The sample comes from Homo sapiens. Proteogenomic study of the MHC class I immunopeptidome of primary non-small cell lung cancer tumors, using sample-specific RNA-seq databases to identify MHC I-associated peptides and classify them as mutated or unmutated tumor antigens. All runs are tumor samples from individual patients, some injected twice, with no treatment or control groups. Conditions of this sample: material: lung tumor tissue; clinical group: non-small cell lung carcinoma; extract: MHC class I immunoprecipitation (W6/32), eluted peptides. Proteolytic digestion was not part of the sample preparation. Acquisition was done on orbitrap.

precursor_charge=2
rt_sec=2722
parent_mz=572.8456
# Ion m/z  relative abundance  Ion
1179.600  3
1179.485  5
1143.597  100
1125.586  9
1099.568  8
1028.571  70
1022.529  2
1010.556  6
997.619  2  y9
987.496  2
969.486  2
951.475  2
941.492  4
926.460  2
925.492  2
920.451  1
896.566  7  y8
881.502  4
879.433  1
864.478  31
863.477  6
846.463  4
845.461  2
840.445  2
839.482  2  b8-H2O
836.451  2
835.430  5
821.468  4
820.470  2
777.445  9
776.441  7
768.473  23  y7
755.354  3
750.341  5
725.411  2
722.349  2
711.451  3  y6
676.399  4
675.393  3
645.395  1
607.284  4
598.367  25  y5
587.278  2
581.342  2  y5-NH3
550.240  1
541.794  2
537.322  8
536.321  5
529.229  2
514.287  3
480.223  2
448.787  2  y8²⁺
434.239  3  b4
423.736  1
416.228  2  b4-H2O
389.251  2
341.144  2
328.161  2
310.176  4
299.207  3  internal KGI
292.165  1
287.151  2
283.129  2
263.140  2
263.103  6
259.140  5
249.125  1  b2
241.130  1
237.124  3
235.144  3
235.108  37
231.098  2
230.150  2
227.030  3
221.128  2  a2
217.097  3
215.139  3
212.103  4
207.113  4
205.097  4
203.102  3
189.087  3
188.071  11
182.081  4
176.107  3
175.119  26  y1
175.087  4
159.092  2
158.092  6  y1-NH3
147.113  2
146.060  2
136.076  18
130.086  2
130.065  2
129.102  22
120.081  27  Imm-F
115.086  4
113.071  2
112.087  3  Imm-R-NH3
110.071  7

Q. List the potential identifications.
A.
1) FTKGIPNVLR (confident, 99%)

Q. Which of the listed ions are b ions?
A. b2 and b4.

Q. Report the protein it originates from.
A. Cytochrome b-c1 complex subunit 8 (UQCRQ, O14949), residues 31 to 40.

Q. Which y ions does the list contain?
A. y1, y5, y6, y7, y8 and y9.